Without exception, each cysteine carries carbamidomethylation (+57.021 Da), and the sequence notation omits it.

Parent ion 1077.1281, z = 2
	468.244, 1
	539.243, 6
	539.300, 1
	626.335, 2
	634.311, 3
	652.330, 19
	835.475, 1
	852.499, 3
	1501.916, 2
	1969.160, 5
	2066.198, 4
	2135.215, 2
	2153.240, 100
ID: SPPEQLPIVLQVLLSQVHR, fairly high
Mods: none | Chemical formula: C98H165N27O27 | Theoretical neutral mass: 2152.2368 Da | Matched intensity: 98% | Bond coverage: 7 of 18 | Protein match: Regulatory-associated protein of mTOR (Rptor, Q8K4Q0) | Organism: Mus musculus | Precursor neutral mass: 2152.242 Da | Stretches of unproven order: P3-Q5, P7-V12, Q16-R19
Identified fragments: {"y4": 539.300, "y5": 626.335, "y7": 852.499, "y13": 1501.916, "y17": 1969.160, "y18": 2066.198, "b5": 539.243, "b6": 652.330, "y7-NH3": 835.475, "b6-H2O": 634.311, "p": 2153.240, "int PEQL": 468.244}

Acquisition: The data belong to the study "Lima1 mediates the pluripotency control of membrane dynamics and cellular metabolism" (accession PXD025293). Sample organism: Mus musculus. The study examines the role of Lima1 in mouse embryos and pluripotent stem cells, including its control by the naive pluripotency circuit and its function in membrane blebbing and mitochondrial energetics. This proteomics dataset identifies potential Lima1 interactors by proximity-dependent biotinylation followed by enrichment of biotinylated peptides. Sample details: treatment: proximity-dependent biotinylation of Lima1 interactors; extract: anti-biotin antibody enrichment of biotinylated peptides. Peptides were generated by digestion with trypsin. Instrument for these spectra: timsTOF Pro. Charge deconvolution was applied to those fragments whose charge was readable.